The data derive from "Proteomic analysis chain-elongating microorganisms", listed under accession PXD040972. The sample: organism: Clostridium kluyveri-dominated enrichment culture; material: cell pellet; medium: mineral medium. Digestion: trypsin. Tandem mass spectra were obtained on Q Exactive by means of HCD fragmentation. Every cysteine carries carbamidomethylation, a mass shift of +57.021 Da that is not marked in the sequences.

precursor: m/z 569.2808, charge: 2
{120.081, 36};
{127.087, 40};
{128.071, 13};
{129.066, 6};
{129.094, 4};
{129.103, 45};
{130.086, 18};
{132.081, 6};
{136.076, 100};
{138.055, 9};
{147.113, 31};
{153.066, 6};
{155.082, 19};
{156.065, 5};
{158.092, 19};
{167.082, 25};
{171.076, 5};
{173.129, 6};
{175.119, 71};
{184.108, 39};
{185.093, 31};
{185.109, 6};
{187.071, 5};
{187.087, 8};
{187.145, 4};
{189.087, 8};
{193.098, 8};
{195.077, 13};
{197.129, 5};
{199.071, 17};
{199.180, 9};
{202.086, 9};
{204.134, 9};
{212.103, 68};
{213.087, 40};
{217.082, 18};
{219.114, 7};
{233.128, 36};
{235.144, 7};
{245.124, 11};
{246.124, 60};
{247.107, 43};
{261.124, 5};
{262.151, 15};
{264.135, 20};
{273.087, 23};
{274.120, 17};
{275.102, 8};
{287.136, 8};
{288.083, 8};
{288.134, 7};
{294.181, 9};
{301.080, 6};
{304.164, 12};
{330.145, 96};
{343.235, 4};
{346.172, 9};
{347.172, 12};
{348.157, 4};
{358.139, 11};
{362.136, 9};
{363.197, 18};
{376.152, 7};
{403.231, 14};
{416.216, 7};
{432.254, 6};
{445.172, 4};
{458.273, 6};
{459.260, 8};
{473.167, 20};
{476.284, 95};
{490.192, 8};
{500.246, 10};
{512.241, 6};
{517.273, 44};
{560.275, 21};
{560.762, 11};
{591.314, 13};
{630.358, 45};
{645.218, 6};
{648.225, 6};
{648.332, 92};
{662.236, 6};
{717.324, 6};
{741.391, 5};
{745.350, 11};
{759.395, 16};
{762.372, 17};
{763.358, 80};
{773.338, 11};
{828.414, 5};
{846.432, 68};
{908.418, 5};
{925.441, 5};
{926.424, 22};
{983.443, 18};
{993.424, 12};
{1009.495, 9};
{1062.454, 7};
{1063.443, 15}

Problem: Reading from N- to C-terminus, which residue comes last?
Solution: Arginine, R.

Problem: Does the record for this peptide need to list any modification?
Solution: No, none to report.

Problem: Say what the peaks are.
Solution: 136.08 -> imm(Y); 175.12 -> y1; 846.43 -> y7; 630.36 -> y5; 517.27 -> y4; 560.28 -> p-H2O^2; 264.14 -> a2; 158.09 -> y1-NH3; 274.12 -> b2-H2O; 759.40 -> y6; 403.23 -> y3; 304.16 -> y2; 560.76 -> p-NH3^2; 500.25 -> y4-NH3; 362.14 -> b3-NH3; 1009.50 -> y8; 275.10 -> b2-NH3; 287.14 -> y2-NH3; 490.19 -> b4-H2O; 717.32 -> b6-H2O; 741.39 -> y6-H2O

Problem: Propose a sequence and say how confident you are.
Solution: QYSELNVER (confidence 99%)

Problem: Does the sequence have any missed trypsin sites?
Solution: The peptide contains none.

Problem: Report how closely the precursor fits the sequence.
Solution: Using the theoretical m/z of 569.2804, one obtains an error of +0.7 ppm.

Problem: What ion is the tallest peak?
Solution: mz=136.076; ion=imm(Y); description=the immonium ion of tyrosine

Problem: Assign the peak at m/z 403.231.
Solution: mz=403.231; ion=y3; description=the last 3 residues (VER), charge 1+